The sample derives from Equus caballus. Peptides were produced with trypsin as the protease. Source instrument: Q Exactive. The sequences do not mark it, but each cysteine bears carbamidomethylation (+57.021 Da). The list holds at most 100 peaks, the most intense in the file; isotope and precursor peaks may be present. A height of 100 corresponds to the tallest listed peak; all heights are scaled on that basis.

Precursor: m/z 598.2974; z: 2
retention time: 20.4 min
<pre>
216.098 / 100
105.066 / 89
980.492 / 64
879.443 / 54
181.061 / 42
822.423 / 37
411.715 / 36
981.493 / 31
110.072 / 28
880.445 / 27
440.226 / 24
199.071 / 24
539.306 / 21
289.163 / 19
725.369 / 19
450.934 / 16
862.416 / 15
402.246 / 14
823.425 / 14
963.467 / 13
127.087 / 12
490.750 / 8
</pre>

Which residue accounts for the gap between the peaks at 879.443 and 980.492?
The distance between the peaks is 101.049, which fits the residue mass of threonine (T), 101.048.

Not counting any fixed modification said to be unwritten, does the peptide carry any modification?
None to report.

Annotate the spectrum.
y2 +RN at 289.163; y3 +L at 402.246; y4 +H at 539.306; y6 +GE at 725.369; y7 +P at 822.423; y7²⁺ at 411.715; y8 +G at 879.443; y8²⁺ at 440.226; y9 +T at 980.492; y9²⁺ at 490.750; b2 +SQ at 216.098; y8-NH3 at 862.416; y9-NH3 at 963.467; b2-NH3 at 199.071; immonium H at 110.072; y7 iso1 at 823.425; y8 iso1 at 880.445; y9 iso1 at 981.493

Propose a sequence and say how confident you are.
SQTGPGEHLRN 0.99